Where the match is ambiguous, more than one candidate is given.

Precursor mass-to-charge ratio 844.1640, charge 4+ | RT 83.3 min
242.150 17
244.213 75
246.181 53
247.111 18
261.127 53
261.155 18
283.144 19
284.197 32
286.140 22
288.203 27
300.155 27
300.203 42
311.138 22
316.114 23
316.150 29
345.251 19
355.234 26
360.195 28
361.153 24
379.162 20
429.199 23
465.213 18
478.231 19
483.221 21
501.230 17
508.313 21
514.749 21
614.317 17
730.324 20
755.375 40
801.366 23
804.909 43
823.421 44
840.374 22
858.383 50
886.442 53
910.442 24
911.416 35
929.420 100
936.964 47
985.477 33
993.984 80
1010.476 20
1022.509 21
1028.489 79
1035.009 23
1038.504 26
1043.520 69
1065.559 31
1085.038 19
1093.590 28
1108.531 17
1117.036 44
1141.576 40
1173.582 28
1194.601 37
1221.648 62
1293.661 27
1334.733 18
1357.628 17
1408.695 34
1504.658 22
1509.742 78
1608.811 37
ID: LGEETEAAGAVLM[+15.9949]VNTYVTDVENKGEEYVVK [near certain, 99%]
Modifications: oxidation on M13
Monoisotopic mass: 3372.6283 Da
Precursor error: -0.4 ppm
Share of listed intensity explained: 73%
From protein: NAD(FAD)-dependent dehydrogenase, putative (EHI_099700, C4M6H3)
Position in protein: 584-614
Species: Entamoeba histolytica
Peak labels: 246.181 y2, 345.251 y3, 508.313 y4, 823.421 y7, 1065.559 y9, 1194.601 y10, 1293.661 y11, 1408.695 y12, 1509.742 y13, 755.375 y13²⁺, 1608.811 y14, 804.909 y14²⁺, 886.442 y15²⁺, 936.964 y16²⁺, 993.984 y17²⁺, 1043.520 y18²⁺, 1117.036 y19²⁺, 1173.582 y20²⁺, 300.155 b3, 429.199 b4, 730.324 b7, 801.366 b8, 858.383 b9, 929.420 b10, 1028.489 b11, 1141.576 b12, 985.477 y17-NH3²⁺, 1035.009 y18-NH3²⁺, 1085.038 y19-CH4SO²⁺, 1108.531 y19-NH3²⁺, 840.374 b9-H2O, 911.416 b10-H2O, 1010.476 b11-H2O, 247.111 M[+15.9949]V internal, 261.127 LM[+15.9949] internal, 284.197 AVL internal, 316.114 GEE internal, 316.150 VTD internal, 360.195 VLM[+15.9949] internal, 361.153 M[+15.9949]VN internal, 379.162 NTY internal, 478.231 VNTY internal
Another precursor seems to contribute: GDLSQISEVVMSTM[+15.9949]QDNFM[+15.9949]VIR, 3+, precursor 844.73. Ions: 286.140 b3, 288.203 y2, 501.230 b5, 614.317 b6, 910.442 y7, 1038.504 y8, 1504.658 y12

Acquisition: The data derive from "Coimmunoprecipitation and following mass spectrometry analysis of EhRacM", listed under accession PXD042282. Source organism: Entamoeba histolytica HM-1:IMSS. Recorded for this sample: strain: HM-1:IMSS; material: trophozoites; genotype: empty vector (pEhEx-HA mock); treatment: DSP crosslinking; medium: BIS medium; extract: anti-HA co-immunoprecipitation eluate. Digest: trypsin. The mass spectrometer was Orbitrap Fusion Lumos.